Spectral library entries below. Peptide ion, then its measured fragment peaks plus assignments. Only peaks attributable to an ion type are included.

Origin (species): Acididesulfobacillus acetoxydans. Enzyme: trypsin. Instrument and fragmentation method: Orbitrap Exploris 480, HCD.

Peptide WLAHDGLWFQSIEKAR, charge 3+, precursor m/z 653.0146
x 101.071 | rel 43 | annotation immonium Q
x 102.056 | rel 34 | annotation immonium E
x 110.072 | rel 45 | annotation immonium H
x 120.081 | rel 100 | annotation immonium F
x 159.093 | rel 64 | annotation immonium W
x 175.121 | rel 35 | annotation y1
x 272.176 | rel 29 | annotation a2
x 616.382 | rel 29 | annotation y5
x 686.376 | rel 77 | annotation y6-NH3
x 703.407 | rel 64 | annotation y6
x 793.406 | rel 30 | annotation b7
x 793.922 | rel 34 | annotation y13++
x 814.448 | rel 58 | annotation y7-NH3
x 829.420 | rel 65 | annotation y14++
x 831.472 | rel 64 | annotation y7
x 979.479 | rel 45 | annotation b8
x 1126.572 | rel 25 | annotation b9
Certainty: 99%

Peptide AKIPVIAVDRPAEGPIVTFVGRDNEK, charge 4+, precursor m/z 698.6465
x 120.081 | rel 10 | annotation immonium F
x 129.103 | rel 60 | annotation y1-H2O
x 147.113 | rel 6 | annotation y1
x 197.130 | rel 28 | annotation b4-NH3++
x 200.140 | rel 52 | annotation b2
x 295.215 | rel 18 | annotation b3-H2O
x 296.202 | rel 5 | annotation b3-NH3
x 310.214 | rel 11 | annotation IPV internal
x 313.225 | rel 33 | annotation b3
x 533.273 | rel 5 | annotation y9++
x 620.592 | rel 4 | annotation y23++++
x 620.841 | rel 8 | annotation y23++++ 13C
x 621.094 | rel 6 | annotation y23++++ 13C2
x 718.350 | rel 8 | annotation y6
x 724.052 | rel 5 | annotation y20+++
x 749.429 | rel 6 | annotation b15-NH3++
x 761.746 | rel 12 | annotation y21+++
x 794.772 | rel 6 | annotation y22+++
x 817.418 | rel 8 | annotation y7
x 827.125 | rel 100 | annotation y23+++
x 864.809 | rel 12 | annotation y24+++
x 865.148 | rel 22 | annotation y24+++ 13C
x 942.999 | rel 5 | annotation y17++
x 964.488 | rel 10 | annotation y8
x 1000.519 | rel 4 | annotation y18++
x 1065.537 | rel 14 | annotation y9
x 1085.576 | rel 20 | annotation y20++
x 1142.116 | rel 28 | annotation y21++
x 1164.608 | rel 5 | annotation y10
x 1191.662 | rel 6 | annotation y22++
Certainty: 99%

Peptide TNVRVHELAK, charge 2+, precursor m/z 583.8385
x 110.072 | rel 35 | annotation immonium H
x 129.103 | rel 74 | annotation y1-H2O
x 130.087 | rel 16 | annotation y1-NH3
x 147.114 | rel 57 | annotation y1
x 216.100 | rel 17 | annotation b2
x 218.152 | rel 69 | annotation y2
x 331.236 | rel 23 | annotation y3
x 354.203 | rel 43 | annotation b6++
x 418.727 | rel 100 | annotation b7++
x 471.266 | rel 27 | annotation b4
x 475.268 | rel 68 | annotation b8++
x 510.788 | rel 46 | annotation b9++
x 575.323 | rel 33 | annotation p-NH3++
x 707.400 | rel 35 | annotation b6
x 836.444 | rel 64 | annotation b7
x 949.525 | rel 36 | annotation b8
x 1020.573 | rel 32 | annotation b9
Certainty: 99%

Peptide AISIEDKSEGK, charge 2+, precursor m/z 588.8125
x 129.103 | rel 20 | annotation y1-H2O
x 147.113 | rel 5 | annotation y1
x 157.134 | rel 91 | annotation a2
x 173.129 | rel 21 | annotation IS-CO internal
x 185.129 | rel 34 | annotation b2
x 201.124 | rel 9 | annotation IS internal
x 204.135 | rel 12 | annotation y2
x 254.152 | rel 9 | annotation b3-H2O
x 272.162 | rel 14 | annotation b3
x 330.166 | rel 3 | annotation SIE internal
x 333.179 | rel 2 | annotation y3
x 367.234 | rel 3 | annotation b4-H2O
x 387.684 | rel 5 | annotation y7-H2O++
x 396.692 | rel 4 | annotation y7++
x 420.209 | rel 9 | annotation y4
x 445.193 | rel 3 | annotation SIED internal
x 453.235 | rel 10 | annotation y8++
x 487.744 | rel 3 | annotation y9-H2O++
x 496.751 | rel 46 | annotation y9++
x 548.307 | rel 12 | annotation y5
x 553.293 | rel 13 | annotation y10++
x 579.802 | rel 35 | annotation p-H2O++
x 580.299 | rel 81 | annotation p-NH3++
x 645.320 | rel 2 | annotation y6-H2O
x 663.334 | rel 19 | annotation y6
x 774.365 | rel 11 | annotation y7-H2O
x 792.378 | rel 49 | annotation y7
x 905.462 | rel 19 | annotation y8
x 973.487 | rel 3 | annotation b9
x 974.484 | rel 9 | annotation y9-H2O
x 992.494 | rel 100 | annotation y9
Certainty: 99%

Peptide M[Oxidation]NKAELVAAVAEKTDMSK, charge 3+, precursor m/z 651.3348
x 129.103 | rel 100 | annotation y1-H2O
x 130.087 | rel 10 | annotation y1-NH3
x 147.114 | rel 18 | annotation y1
x 401.710 | rel 7 | annotation b7++
x 437.231 | rel 13 | annotation b8++
x 455.222 | rel 7 | annotation y8++
x 472.749 | rel 8 | annotation b9++
x 581.266 | rel 8 | annotation y5
x 703.354 | rel 16 | annotation b6
x 781.910 | rel 8 | annotation y15++
x 802.420 | rel 8 | annotation b7
x 838.403 | rel 13 | annotation y7
x 873.462 | rel 7 | annotation b8
x 909.435 | rel 26 | annotation y8
x 944.498 | rel 11 | annotation b9
x 1008.506 | rel 12 | annotation y9
x 1079.541 | rel 8 | annotation y10
x 1150.564 | rel 10 | annotation y11
Certainty: 99%